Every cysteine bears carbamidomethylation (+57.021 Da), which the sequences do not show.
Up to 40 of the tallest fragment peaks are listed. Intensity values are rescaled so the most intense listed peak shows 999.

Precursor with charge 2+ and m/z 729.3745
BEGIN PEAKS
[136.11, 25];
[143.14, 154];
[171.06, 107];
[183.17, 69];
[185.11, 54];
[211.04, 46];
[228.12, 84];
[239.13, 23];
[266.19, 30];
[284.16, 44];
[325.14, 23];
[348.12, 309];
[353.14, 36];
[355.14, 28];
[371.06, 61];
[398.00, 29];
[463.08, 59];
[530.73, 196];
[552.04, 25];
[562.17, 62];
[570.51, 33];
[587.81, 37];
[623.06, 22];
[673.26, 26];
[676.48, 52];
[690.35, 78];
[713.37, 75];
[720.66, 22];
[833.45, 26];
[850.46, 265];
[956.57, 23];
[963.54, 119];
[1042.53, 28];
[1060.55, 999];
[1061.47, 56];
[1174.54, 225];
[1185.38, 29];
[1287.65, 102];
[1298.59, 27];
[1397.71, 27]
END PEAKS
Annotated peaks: 136.11 -> Imm-Y; 143.14 -> a2; 171.06 -> b2; 185.11 -> y1; 266.19 -> b3-H2O; 284.16 -> b3; 348.12 -> y2; 463.08 -> y3; 530.73 -> y8++; 562.17 -> y4; 587.81 -> y9++; 673.26 -> y5-NH3; 690.35 -> y5; 833.45 -> y6-NH3; 850.46 -> y6; 963.54 -> y7; 1042.53 -> y8-H2O; 1060.55 -> y8; 1061.47 -> y8 M+1; 1174.54 -> y9; 1287.65 -> y10
Assignment: AVLNPLCQVDYR(+10.01), 0.99
Mods: a heavy SILAC label on R12
Molecular formula: C57[13C]6H102N14[15N]4O19S
Calculated monoisotopic mass: 1456.7372 Da
Mass error: -1.9 ppm
Explained intensity: 80%
Residues whose order the peaks leave open: A1-V2

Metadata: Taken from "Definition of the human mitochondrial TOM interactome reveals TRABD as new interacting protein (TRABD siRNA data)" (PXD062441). In terms of species, the sample is from Homo sapiens. Sample conditions: strain: HEK293 Flp-In T-REx; material: whole cell lysate; medium: SILAC DMEM high glucose with 10% dialyzed FBS; time: 72 h after siRNA transfection; silac mix: TRABD siRNA versus non-targeting siRNA. Peptides were generated by digestion with trypsin. The instrument was Orbitrap Ascend, and the fragmentation method was HCD. Low-resolution MS/MS; allow 0.5 m/z on fragment masses.